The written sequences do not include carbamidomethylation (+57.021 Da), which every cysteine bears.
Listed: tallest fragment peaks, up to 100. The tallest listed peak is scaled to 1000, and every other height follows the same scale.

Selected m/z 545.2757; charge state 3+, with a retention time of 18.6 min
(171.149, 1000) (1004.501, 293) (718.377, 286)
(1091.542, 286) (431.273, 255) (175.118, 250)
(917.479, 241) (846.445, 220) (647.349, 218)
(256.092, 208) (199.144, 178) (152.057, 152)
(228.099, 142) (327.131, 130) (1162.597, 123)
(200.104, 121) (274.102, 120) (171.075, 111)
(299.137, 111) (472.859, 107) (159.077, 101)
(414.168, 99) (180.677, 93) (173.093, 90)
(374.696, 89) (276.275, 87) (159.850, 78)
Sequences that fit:
1. VVDGTASSAQATDAGKR (99%)
Modifications: none
Molecular formula: C65H112N22O27
Theoretical neutral mass: 1632.8067 Da
Precursor mass error: -0.9 ppm
Matched intensity: 77%
Bonds covered: 10 of 16
From protein: Aminoglycoside phosphotransferase (Rmet_0972, Q1LPR8)
Neutral mass: 1632.805 Da
Ion assignments: 159.077 -> internal GT, 171.149 -> a2, 173.093 -> internal TA, 175.118 -> y1, 199.144 -> b2, 200.104 -> internal AQ, 256.092 -> internal DGT-H2O, 274.102 -> internal DGT, 431.273 -> y4, 647.349 -> y6, 718.377 -> y7, 846.445 -> y8, 917.479 -> y9, 1004.501 -> y10, 1091.542 -> y11, 1162.597 -> y12

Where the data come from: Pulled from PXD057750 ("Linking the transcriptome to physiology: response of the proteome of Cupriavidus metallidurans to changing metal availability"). Sample species: Cupriavidus metallidurans CH34. Sample conditions: medium: Tris-buffered mineral salt medium with sodium gluconate. Proteolysis was carried out with trypsin. The fragmentation method was HCD, and the measurements were made on Orbitrap Exploris 480.